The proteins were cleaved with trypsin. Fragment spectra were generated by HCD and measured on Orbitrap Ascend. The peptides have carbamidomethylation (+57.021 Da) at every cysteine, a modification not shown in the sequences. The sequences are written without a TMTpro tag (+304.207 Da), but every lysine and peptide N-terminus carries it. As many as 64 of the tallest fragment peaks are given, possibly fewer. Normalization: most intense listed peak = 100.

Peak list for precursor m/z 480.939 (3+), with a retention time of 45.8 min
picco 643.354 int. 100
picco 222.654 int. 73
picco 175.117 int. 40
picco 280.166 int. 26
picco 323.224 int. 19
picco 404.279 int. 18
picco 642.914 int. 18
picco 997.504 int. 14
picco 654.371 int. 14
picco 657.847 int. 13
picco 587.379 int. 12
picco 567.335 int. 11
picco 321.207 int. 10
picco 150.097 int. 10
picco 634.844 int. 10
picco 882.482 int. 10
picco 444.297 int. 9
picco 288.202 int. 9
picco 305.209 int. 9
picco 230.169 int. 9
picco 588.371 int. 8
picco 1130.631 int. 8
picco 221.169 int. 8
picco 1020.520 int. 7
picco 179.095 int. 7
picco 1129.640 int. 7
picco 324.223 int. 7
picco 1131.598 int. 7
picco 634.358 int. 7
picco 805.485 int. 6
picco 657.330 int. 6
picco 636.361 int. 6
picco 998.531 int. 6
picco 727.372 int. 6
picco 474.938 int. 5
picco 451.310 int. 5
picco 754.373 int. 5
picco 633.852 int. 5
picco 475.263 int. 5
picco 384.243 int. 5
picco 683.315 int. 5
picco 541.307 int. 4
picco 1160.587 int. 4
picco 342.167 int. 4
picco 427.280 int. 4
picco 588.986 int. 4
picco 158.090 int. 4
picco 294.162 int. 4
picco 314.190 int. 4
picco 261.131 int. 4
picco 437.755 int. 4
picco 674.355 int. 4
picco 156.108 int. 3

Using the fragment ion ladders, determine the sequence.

The precursor's neutral mass is 1439.795 Da, given m/z 480.939 and charge 3+.

Take water plus a proton (19.018) as the start and read the y series from the C-terminus:
y1 175.117: +156.099 = R
y3 444.297: +269.180 = possibly L/I + R
y5 674.355: +230.058 = perhaps D + D
Difference between MH+ and the last y ion: 766.45 = an unread stretch

b-ion series, N-terminus onward, starting at 1.007 (a proton):
b1 404.279: +403.272 = V with the terminal +304.21
b2 567.335: +163.056 = Y
b3 654.371: +87.036 = S
b5 882.482: +228.111 = possibly D + L/I, or E + V, or M + P
b6 997.504: +115.022 = D
From the last b ion to the whole peptide (MH+ - H2O): 425.29 = an unread stretch

From b 654.371, y 674.355 and the neutral mass: 113.08 = L/I
From b 882.482, y 674.355 and the neutral mass: 115.03 = D

What the steps support is VYSLDD(269.180 Da)R; they leave the rest open. L = Leu or Ile.

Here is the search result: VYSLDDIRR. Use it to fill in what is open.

269.180 = IR (calculated 269.185)
Its calculated mass is 1439.806 Da, and the precursor gives 1439.795.

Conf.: 0.99
Marked peaks:
- 222.654: y3++
- 175.117: y1
- 280.166: y4++
- 404.279: b1
- 997.504: b6
- 654.371: b3
- 567.335: b2
- 882.482: b5
- 444.297: y3
- 305.209: tag ion
- 634.358: b8++ isotope
- 657.330: y5-NH3
- 636.361: b3-H2O
- 474.938: precursor-H2O+++
- 633.852: b8++
- 475.263: precursor-NH3+++
- 541.307: y4-H2O
- 427.280: y3-NH3
- 158.090: y1-NH3
- 314.190: y2-NH3
- 674.355: y5